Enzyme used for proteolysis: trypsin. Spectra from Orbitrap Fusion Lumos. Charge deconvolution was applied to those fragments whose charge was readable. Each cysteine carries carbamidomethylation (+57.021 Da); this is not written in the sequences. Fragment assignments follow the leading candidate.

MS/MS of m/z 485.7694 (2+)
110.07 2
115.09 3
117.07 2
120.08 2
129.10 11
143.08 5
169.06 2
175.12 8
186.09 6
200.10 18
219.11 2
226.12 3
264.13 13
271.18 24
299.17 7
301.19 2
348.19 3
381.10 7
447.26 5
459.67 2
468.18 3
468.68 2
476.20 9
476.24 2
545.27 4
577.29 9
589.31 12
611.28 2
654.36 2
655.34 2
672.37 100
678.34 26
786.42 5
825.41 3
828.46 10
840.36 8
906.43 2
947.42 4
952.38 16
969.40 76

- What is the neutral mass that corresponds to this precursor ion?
  A neutral mass of 969.524 Da follows from (m/z − 1.00728) × 2.

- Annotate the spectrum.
  115.09 -> a2; 129.10 -> y1-H2O; 143.08 -> b2; 200.10 -> b3; 271.18 -> a4; 299.17 -> b4; 348.19 -> y3; 447.26 -> y4; 654.36 -> y6-H2O; 655.34 -> y6-NH3; 672.37 -> y6; 828.46 -> y8

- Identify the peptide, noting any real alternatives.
  AAGVPQVNSK
How sure: 0.99
Other candidates: none

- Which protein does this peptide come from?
  Neurabin-2 (PPP1R9B, Q96SB3), residues 233 to 242.

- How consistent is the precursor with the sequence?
  The error is -0.1 ppm, given a calculated m/z of 485.7694.